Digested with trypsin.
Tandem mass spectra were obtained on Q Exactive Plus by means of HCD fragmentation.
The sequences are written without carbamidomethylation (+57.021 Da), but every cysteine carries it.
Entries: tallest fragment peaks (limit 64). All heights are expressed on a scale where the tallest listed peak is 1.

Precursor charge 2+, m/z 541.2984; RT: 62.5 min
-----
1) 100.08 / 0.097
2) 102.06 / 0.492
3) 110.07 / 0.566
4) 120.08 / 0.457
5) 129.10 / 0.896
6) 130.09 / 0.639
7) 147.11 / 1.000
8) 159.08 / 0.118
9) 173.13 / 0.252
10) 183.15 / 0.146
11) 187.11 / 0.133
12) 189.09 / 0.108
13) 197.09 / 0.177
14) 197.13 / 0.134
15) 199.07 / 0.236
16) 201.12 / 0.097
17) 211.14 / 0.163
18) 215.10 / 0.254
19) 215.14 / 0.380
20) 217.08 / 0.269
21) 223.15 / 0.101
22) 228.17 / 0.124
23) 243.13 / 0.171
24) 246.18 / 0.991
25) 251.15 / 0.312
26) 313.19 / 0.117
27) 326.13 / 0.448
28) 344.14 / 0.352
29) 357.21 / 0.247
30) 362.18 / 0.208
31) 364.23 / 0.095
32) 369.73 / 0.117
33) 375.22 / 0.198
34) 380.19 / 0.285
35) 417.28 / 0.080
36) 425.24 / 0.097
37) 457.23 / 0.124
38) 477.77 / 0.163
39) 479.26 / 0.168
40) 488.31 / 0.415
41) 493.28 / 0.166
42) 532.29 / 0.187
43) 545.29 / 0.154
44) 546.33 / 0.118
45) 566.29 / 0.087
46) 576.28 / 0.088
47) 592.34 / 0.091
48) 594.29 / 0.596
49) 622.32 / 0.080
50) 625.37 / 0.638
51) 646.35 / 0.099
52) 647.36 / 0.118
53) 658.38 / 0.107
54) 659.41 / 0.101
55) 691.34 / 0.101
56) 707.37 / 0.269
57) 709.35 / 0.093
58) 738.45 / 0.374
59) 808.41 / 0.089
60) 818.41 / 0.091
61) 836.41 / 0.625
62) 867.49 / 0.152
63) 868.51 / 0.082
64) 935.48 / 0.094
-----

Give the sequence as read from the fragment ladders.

A neutral mass of 1080.582 Da follows from the precursor at m/z 541.2984 with charge 2+.

The y ions, taken from the C-terminus, build up from water plus a proton (19.018):
y1 147.11: +128.09 = K
y2 246.18: +99.07 = V
y3 375.22: +129.04 = E
y4 488.31: +113.09 = L/I
y5 625.37: +137.06 = H
y6 738.45: +113.08 = L/I
y7 867.49: +129.04 = E
From: last y ion; to: whole peptide (MH+); difference: 214.10 = a gap, perhaps D + V

Stepping through the b ions from the N-terminus, beginning from a proton (1.007):
b2 215.10: +214.09 = a gap, perhaps D + V
b3 344.14: +129.04 = E
b4 457.23: +113.09 = L/I
b5 594.29: +137.06 = H
b6 707.37: +113.08 = L/I
b7 836.41: +129.04 = E
b8 935.48: +99.07 = V
From the last b ion to the whole peptide (MH+ - H2O): 128.10 = K

These singly charged ions give only part of the sequence: (214.09 Da)ELHLEVK. Each L may be isoleucine.

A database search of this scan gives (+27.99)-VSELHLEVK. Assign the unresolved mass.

214.09 Da is (+27.99)-VS, whose residues add up to 214.095.
Total: 1080.582 Da calculated, 1080.582 Da from the precursor.

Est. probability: 90%
Peak identities: y(1) 147.11; y(2) 246.18; y(3) 375.22; y(4) 488.31; y(5) 625.37; y(5)^2 313.19; y(6) 738.45; y(6)^2 369.73; y(7) 867.49; y(8)^2 477.77; b(2) 215.10; b(3) 344.14; b(4) 457.23; b(5) 594.29; b(6) 707.37; b(7) 836.41; b(8) 935.48; y(1)-H2O 129.10; y(1)-NH3 130.09; y(2)-H2O 228.17; y(3)-H2O 357.21; y(7)-H2O^2 425.24; b(2)-H2O 197.09; b(3)-H2O 326.13; b(5)-H2O 576.28; b(7)-H2O 818.41; a(1) 100.08; a(2) 187.11; a(5) 566.29; a(7) 808.41; p-H2O^2 532.29; int SE-CO 189.09; int SE-H2O 199.07; int EL-CO 215.14; int SE 217.08; int LH-CO 223.15; int EL 243.13; int LH 251.15; int ELH-H2O 362.18; int LHL 364.23; int ELH 380.19; int HLEV 479.26; int ELHL 493.28; immonium E 102.06; immonium H 110.07